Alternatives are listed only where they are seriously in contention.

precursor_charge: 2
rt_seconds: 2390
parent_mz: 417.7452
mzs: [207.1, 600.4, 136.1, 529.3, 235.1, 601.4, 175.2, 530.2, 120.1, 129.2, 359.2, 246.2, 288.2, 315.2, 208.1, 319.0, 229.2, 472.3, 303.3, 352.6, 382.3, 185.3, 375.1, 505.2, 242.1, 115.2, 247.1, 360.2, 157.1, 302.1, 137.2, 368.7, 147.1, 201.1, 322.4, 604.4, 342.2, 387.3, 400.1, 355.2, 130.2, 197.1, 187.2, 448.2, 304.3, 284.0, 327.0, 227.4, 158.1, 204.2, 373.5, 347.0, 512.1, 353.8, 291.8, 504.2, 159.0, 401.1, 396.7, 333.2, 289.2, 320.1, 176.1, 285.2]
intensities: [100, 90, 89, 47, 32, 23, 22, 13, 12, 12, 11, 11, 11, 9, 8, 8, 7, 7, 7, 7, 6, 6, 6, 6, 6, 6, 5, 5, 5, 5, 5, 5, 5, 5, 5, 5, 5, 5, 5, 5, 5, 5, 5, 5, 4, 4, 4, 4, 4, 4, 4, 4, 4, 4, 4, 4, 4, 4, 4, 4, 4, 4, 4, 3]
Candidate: AYAGLLAR
Match confidence: near certain
Molecular formula: C38H63N11O10
Theoretical neutral mass: 833.4759 Da
Mass error: -0.1 ppm
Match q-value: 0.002
Species: Methylorubrum extorquens
Observed mass: 833.476 Da
Fragment annotation: Y immonium 136.1 | y_1-18 157.1 | y_1 175.2 | a_2 207.1 | y_2-17 229.2 | b_2 235.1 | y_2 246.2 | b_3-18 288.2 | y_3-17 342.2 | y_3 359.2 | y_4 472.3 | y_5 529.3 | y_5 13C 530.2 | y_6 600.4 | y_6 13C 601.4

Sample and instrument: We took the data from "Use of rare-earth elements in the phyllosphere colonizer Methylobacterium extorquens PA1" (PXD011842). The sample analysed here came from Methylorubrum extorquens PA1. Experimental condition: strain: PA1; material: bacterial cells. Digestion: trypsin. The instrument in this experiment was Orbitrap Fusion; ions were fragmented by HCD. Expect fragment mass errors of up to 0.5 m/z.